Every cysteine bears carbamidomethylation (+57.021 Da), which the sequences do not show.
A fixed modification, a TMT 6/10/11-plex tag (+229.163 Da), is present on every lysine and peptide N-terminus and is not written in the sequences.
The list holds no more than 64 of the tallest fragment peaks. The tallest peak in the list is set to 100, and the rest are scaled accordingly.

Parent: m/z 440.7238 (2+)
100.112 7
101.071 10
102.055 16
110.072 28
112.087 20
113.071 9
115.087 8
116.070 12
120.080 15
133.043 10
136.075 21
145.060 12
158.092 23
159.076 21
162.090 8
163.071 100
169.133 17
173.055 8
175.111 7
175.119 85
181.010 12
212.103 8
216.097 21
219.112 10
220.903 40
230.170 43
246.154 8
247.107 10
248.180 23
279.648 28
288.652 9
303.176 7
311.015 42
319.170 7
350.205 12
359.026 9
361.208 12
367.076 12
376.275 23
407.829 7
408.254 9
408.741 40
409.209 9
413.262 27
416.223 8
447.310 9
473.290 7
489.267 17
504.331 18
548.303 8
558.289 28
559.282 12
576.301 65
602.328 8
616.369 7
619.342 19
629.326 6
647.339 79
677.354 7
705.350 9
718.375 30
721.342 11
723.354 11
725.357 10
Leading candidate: MQSAASG
Confidence in the match: probable
Mods: only the fixed ones
Molecular formula: C32[13C]4H62N9[15N]O13S
Calculated mass: 879.4323 Da
Specificity: one end was not made by the enzyme
Order not shown by the fragments: S6-G7
Annotation: 163.07 y(2) +SG, 361.21 b(1) +M, 489.27 b(2) +Q, 576.30 b(3) +S, 647.34 b(4) +A, 718.38 b(5) +A, 145.06 y(2)-H2O, 216.10 y(3)-H2O, 558.29 b(3)-H2O, 629.33 b(4)-H2O, 548.30 a(3), 619.34 a(4), 101.07 immonium Q, 230.17 tag ion

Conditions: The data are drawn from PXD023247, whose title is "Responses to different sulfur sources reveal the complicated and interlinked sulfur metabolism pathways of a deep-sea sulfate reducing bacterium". The analysed material came from Oceanidesulfovibrio marinus. The enzyme used for digestion was trypsin. Tandem mass spectra were obtained on Q Exactive Plus by means of HCD fragmentation.